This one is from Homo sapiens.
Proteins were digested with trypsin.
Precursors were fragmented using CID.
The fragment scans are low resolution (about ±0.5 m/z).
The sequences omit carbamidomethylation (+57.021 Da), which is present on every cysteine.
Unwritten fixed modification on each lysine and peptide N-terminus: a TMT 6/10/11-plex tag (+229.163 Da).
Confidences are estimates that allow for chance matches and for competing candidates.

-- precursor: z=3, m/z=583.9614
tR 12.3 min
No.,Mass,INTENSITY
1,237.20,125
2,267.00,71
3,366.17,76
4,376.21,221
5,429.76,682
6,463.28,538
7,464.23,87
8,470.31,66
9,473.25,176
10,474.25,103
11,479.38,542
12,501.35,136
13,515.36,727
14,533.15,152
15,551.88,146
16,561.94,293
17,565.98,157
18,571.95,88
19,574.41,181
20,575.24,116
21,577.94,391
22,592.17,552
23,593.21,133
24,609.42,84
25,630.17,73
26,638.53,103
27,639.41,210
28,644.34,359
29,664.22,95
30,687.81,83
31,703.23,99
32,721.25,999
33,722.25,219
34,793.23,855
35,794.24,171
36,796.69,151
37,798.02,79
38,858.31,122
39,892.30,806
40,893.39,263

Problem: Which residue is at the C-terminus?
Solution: Lysine (K).

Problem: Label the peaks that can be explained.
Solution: 376.21 y1+ +K | 463.28 y2+ +S | 592.17 y3+ +E | 721.25 y4+ +E | 858.31 y5+ +H | 429.76 y5++ | 479.38 y6++ +V | 609.42 y8++ +ME | 533.15 b3+ +SSE | 267.00 b3++ | 664.22 b4+ +M | 793.23 b5+ +E | 892.30 b6+ +V | 515.36 b7++ +H | 644.34 b9++ +EE | 687.81 b10++ +S | 703.23 y4-H2O+ | 470.31 y6-H2O++ | 577.94 p-H2O+++ | 464.23 y2+ 13C | 593.21 y3+ 13C | 722.25 y4+ 13C | 794.24 b5+ 13C | 893.39 b6+ 13C

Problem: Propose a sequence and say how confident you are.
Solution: SSEMEVHEESK
Confidence: 0.99

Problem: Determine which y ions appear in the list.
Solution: y1, y2, y3, y4, y5, y6 and y8.

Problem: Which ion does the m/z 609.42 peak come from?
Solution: The ion y8++ accounts for m/z 609.42: the last 8 residues (MEVHEESK), charge 2+.